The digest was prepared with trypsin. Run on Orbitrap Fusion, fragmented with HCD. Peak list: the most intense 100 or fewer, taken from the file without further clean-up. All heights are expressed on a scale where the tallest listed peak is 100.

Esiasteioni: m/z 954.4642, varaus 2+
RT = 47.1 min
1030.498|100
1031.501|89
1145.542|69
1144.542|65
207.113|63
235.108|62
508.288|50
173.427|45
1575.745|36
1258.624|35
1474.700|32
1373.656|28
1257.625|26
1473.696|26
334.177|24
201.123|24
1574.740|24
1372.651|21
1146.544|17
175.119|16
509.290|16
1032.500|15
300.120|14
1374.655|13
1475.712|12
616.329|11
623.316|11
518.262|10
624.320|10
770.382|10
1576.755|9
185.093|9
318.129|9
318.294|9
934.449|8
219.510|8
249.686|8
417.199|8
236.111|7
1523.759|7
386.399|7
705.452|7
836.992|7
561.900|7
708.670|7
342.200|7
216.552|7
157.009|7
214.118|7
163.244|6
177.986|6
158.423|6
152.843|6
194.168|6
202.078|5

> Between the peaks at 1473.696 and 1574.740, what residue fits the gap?
Peak-to-peak difference 101.044; matches threonine (T), residue mass 101.048.

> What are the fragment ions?
y1 (175.119), y4 (508.288), y5 (623.316), y6 (770.382), y8 (1030.498), y9 (1144.542), y10 (1257.625), y11 (1372.651), y12 (1473.696), y13 (1574.740), b2 (235.108), b3 (334.177), b5-H2O (518.262), a2 (207.113), internal VT (201.123), internal TTD-H2O (300.120), internal TTD (318.129), internal VTTD (417.199), b2 M+1 (236.111), y4 M+1 (509.290), y8 M+1 (1031.501), y8 M+2 (1032.500), y9 M+1 (1145.542), y9 M+2 (1146.544), y10 M+1 (1258.624), y11 M+1 (1373.656), y11 M+2 (1374.655), y12 M+1 (1474.700), y12 M+2 (1475.712), y13 M+1 (1575.745), y13 M+2 (1576.755)

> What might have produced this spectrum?
1) SFVTTDINPYFDSFVR [99%]

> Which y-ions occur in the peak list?
y1, y4, y5, y6, y8, y9, y10, y11, y12 and y13.